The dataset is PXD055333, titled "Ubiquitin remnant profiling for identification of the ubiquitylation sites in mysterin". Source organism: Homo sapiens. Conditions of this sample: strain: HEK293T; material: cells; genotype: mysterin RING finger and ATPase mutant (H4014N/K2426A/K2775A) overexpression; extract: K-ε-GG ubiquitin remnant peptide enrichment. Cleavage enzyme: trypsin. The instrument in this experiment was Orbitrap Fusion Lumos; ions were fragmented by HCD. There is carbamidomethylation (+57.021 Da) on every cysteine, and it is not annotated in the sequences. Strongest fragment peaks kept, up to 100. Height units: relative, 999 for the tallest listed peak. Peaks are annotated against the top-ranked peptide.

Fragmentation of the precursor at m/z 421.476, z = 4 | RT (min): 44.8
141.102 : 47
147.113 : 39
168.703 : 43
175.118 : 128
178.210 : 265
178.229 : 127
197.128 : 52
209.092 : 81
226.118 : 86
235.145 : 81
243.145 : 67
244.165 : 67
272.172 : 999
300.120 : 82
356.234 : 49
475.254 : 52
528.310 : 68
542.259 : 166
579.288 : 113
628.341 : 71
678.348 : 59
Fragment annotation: y(1)+ 175.118, b(2)-NH3+ 226.118, b(2)+ 243.145, y(2)+ 272.172, internal-PSD 300.120, b(5)+ 542.259, y(5)+ 628.341
Suggested sequence: NKPSDLGTK[+114.0429]LQDPR - 0.90
PTMs: a diglycine remnant of ubiquitin on K9; Intensity explained: 58%; Cleavages seen: 5 of 13; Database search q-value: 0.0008; Measured neutral mass: 1681.875 Da; Stretches of unproven order: N1-K2, P3-D5, L6-K9, L10-D12